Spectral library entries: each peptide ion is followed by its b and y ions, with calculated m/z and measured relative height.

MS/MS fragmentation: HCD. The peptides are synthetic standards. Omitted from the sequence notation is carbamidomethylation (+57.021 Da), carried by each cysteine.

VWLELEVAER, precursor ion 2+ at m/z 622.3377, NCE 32
175.119  13 <y1>
286.155  45 <b2>
304.162  2 <y2>
375.199  6 <y3>
399.239  5 <b3>
474.267  12 <y4>
528.282  2 <b4>
603.310  19 <y5>
641.366  1 <b5>
716.394  30 <y6>
845.436  51 <y7>
940.514  1 <b8>
958.520  100 <y8>
1144.600  7 <y9>

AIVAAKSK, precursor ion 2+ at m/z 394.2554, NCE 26
147.113  19 <y1>
185.128  37 <b2>
234.145  4 <y2>
284.197  6 <b3>
302.195  21 <y6++>
358.737  6 <y7++>
362.240  4 <y3>
433.277  16 <y4>
504.314  49 <y5>
603.382  100 <y6>
716.466  1 <y7>

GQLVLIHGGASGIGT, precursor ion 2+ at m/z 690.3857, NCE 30
120.066  19 <y1>
177.087  40 <y2>
186.087  100 <b2>
290.171  4 <y3>
299.171  71 <b3>
347.193  2 <y4>
398.240  18 <b4>
434.225  2 <y5>
505.262  1 <y6>
511.324  13 <b5>
517.293  1 <b11++>
545.804  6 <b12++>
619.305  3 <y8>
624.408  5 <b6>
630.857  1 <b14++>
756.363  15 <y9>
761.467  13 <b7>
818.488  4 <b8>
869.448  10 <y10>
875.510  5 <b9>
946.547  12 <b10>
982.532  19 <y11>
1033.579  7 <b11>
1081.600  15 <y12>
1090.600  50 <b12>
1194.684  10 <y13>
1203.684  24 <b13>
1260.706  4 <b14>

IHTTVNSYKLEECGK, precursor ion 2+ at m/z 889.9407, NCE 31
147.113  3 <y1>
204.134  6 <y2>
251.150  100 <b2>
352.198  26 <b3>
364.165  19 <y3>
453.246  4 <b4>
493.208  14 <y4>
552.314  8 <b5>
622.250  15 <y5>
663.822  3 <y11++>
666.357  4 <b6>
714.345  2 <y12++>
735.334  18 <y6>
753.389  4 <b7>
764.869  29 <y13++>
788.377  2 <b13++>
816.888  3 <b14++>
833.399  44 <y14++>
863.429  14 <y7>
916.452  4 <b8>
1026.492  9 <y8>
1044.547  4 <b9>
1113.525  16 <y9>
1157.631  2 <b10>
1227.567  32 <y10>
1286.674  4 <b11>
1326.636  17 <y11>
1415.717  4 <b12>
1427.683  28 <y12>
1528.731  54 <y13>

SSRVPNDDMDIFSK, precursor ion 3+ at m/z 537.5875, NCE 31
147.113  25 <y1>
175.071  6 <b2>
234.145  45 <y2>
264.150  22 <b5++>
321.172  15 <b6++>
331.172  32 <b3>
370.686  4 <y6++>
378.685  15 <b7++>
381.213  56 <y3>
430.241  87 <b4>
436.199  19 <b8++>
494.297  45 <y4>
559.233  3 <b10++>
591.261  12 <y10++>
609.324  100 <y5>
641.337  37 <b6>
718.846  11 <y12++>
740.365  87 <y6>
756.363  23 <b7>
762.362  19 <y13++>
855.392  45 <y7>
871.390  56 <b8>
970.419  31 <y8>
1084.462  4 <y9>
1117.458  5 <b10>

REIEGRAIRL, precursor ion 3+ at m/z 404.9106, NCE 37
132.102  68 <y1>
286.151  100 <b2>
288.203  45 <y2>
343.227  34 <y6++>
399.235  97 <b3>
407.748  52 <y7++>
463.264  66 <b8++>
472.324  49 <y4>
528.278  66 <b4>
528.812  23 <y9++>
585.299  29 <b5>